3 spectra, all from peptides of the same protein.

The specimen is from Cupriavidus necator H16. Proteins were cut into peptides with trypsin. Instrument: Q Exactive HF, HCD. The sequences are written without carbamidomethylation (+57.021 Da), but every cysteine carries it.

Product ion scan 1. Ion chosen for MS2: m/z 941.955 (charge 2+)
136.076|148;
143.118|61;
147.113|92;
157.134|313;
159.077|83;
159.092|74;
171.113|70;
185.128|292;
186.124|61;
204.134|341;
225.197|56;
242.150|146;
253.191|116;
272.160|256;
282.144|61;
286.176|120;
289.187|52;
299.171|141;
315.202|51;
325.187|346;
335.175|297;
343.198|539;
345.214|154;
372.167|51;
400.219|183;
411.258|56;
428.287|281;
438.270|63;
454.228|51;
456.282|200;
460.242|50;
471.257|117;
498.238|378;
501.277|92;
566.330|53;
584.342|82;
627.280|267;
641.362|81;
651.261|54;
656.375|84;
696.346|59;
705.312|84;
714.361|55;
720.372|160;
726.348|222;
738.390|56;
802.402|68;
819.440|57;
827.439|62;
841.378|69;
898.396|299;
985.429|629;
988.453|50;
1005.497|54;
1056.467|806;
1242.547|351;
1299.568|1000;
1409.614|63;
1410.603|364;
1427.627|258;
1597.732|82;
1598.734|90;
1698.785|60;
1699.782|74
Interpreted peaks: 147.113 y1 +K, 204.134 y2 +G, 335.175 y3 +M, 498.238 y4 +Y, 627.280 y5 +E, 726.348 y6 +V, 841.378 y7 +D, 898.396 y8 +G, 985.429 y9 +S, 1056.467 y10 +A, 1242.547 y11 +W, 1299.568 y12 +G, 1427.627 y13 +Q, 1597.732 y15 +GL, 1698.785 y16 +T, 185.128 b2 +AI, 286.176 b3 +T, 343.198 b4 +G, 456.282 b5 +L, 584.342 b6 +Q, 641.362 b7 +G, 827.439 b8 +W, 186.124 y2-H2O, 1409.614 y13-H2O, 1410.603 y13-NH3, 705.312 y13-H2O^2+, 325.187 b4-H2O, 438.270 b5-H2O, 566.330 b6-H2O, 157.134 a2, 315.202 a4, 428.287 a5, 143.118 GL-CO internal, 159.077 TG internal, 171.113 GL internal, 242.150 LQ internal, 272.160 ITG internal, 299.171 GLQ internal, 372.167 QGW internal, 400.219 TGLQ internal, 136.076 imm Y, 159.092 imm W, 1598.734 y15 M+1, 1699.782 y16 M+1
Putative IDs:
1) AITGLQGWASGDVEYMGK	secure

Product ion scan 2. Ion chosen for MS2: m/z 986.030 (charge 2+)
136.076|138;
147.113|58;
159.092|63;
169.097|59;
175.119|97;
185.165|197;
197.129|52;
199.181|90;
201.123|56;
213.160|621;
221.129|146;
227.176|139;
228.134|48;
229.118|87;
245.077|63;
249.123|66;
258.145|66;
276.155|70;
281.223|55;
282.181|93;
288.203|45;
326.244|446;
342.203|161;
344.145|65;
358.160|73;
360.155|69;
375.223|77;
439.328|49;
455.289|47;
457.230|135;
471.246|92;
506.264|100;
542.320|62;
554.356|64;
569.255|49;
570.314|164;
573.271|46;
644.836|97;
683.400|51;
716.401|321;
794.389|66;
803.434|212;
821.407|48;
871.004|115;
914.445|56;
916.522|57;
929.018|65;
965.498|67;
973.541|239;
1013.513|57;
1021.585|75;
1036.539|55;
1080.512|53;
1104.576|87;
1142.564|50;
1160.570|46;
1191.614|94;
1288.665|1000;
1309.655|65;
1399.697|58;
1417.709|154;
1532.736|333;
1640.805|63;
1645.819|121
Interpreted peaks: 147.113 y1 +K, 276.155 y2 +E, 375.223 y3 +V, 506.264 y4 +M, 716.401 y6 +PI, 803.434 y7 +S, 916.522 y8 +L, 973.541 y9 +G, 1104.576 y10 +M, 1191.614 y11 +S, 1288.665 y12 +P, 644.836 y12^2+, 1417.709 y13 +E, 1532.736 y14 +D, 1645.819 y15 +L, 213.160 b2 +VL, 326.244 b3 +L, 439.328 b4 +L, 554.356 b5 +D, 683.400 b6 +E, 258.145 y2-H2O, 1399.697 y13-H2O, 185.165 a2, 199.181 LL-CO internal, 201.123 LS internal, 227.176 LL internal, 229.118 LD internal, 245.077 DE internal, 342.203 LLD internal, 358.160 LDE internal, 455.289 LLLD internal, 471.246 LLDE internal, 573.271 PSMGLS internal
Putative IDs:
1) VLLLDEPSMGLSPIMVEK	secure

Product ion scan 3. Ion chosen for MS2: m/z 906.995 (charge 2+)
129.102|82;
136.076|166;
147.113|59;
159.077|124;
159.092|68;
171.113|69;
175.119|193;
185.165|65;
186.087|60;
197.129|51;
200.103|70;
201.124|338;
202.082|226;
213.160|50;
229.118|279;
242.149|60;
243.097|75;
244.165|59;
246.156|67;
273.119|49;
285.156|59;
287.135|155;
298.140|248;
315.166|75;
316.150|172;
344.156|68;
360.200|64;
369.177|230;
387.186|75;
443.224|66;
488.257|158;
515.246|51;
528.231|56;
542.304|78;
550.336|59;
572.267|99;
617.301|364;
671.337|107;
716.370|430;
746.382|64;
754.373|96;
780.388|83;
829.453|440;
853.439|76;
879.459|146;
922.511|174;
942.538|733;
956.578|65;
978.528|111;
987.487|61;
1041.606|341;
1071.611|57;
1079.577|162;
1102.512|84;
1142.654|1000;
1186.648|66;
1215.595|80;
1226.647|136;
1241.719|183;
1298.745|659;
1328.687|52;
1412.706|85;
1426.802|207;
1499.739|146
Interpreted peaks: 175.119 y1 +R, 246.156 y2 +A, 360.200 y3 +N, 488.257 y4 +Q, 617.301 y5 +E, 716.370 y6 +V, 829.453 y7 +L, 942.538 y8 +L, 1041.606 y9 +V, 1142.654 y10 +T, 1241.719 y11 +V, 1298.745 y12 +G, 1426.802 y13 +Q, 229.118 b2 +DI, 316.150 b3 +S, 387.186 b4 +A, 515.246 b5 +Q, 572.267 b6 +G, 671.337 b7 +V, 298.140 b3-H2O, 369.177 b4-H2O, 754.373 b8-H2O, 853.439 b9-H2O, 201.124 a2, 159.077 SA internal, 185.165 VL-CO internal, 186.087 QG internal, 200.103 AQ internal, 213.160 VL internal, 285.156 QGV internal, 287.135 SAQ internal, 344.156 SAQG internal
Putative IDs:
1) DISAQGVTVLLVEQNAR	secure

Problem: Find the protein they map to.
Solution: ABC transporter ATP-binding protein (livF2, Q0K7C0).

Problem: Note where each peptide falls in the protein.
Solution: AITGLQGWASGDVEYMGK (50-67), VLLLDEPSMGLSPIMVEK (159-176), DISAQGVTVLLVEQNAR (183-199).

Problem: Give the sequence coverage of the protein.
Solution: Of the 238 residues in the protein, the peptides cover 53, or 22%.